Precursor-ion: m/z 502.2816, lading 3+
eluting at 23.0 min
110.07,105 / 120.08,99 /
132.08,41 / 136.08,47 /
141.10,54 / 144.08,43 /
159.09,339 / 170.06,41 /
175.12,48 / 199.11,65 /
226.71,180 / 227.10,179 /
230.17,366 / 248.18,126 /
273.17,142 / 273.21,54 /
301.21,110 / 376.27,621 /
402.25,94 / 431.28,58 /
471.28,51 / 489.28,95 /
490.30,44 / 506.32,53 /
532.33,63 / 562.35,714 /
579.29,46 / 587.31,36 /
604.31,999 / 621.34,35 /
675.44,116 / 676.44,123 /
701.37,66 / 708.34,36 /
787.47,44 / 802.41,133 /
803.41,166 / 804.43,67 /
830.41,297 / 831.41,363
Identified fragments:
mz,ion
376.27,y_1 +K[TMT6plex]
562.35,y_2 +W
675.44,y_3 +I
301.21,b_1 +[TMT6plex]-A
402.25,b_2 +T
489.28,b_3 +S
604.31,b_4 +D
701.37,b_5 +P
830.41,b_6 +E
273.17,y_2-NH3^2+
471.28,b_3-H2O
273.21,a_1
802.41,a_6
199.11,internal PE-CO
227.10,internal PE
159.09,immonium W
230.17,whole tag
490.30,b_3 M+1
Match: [TMT6plex]-ATSDPEIWK[TMT6plex], very strong, 99%
Elemental formula: C63[13C]8H111N13[15N]2O20
Monoisotopic mass: 1503.8339 Da
Mass error: -7.2 ppm
Bonds covered: 8 of 8
Observed mass: 1503.823 Da

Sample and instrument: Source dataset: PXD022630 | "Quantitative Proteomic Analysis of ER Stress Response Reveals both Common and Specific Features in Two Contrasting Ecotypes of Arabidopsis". This one is from Arabidopsis thaliana. Conditions of this sample: material: whole seedlings. The digest was prepared with trypsin. MS2 spectra: HCD, acquired on Q Exactive.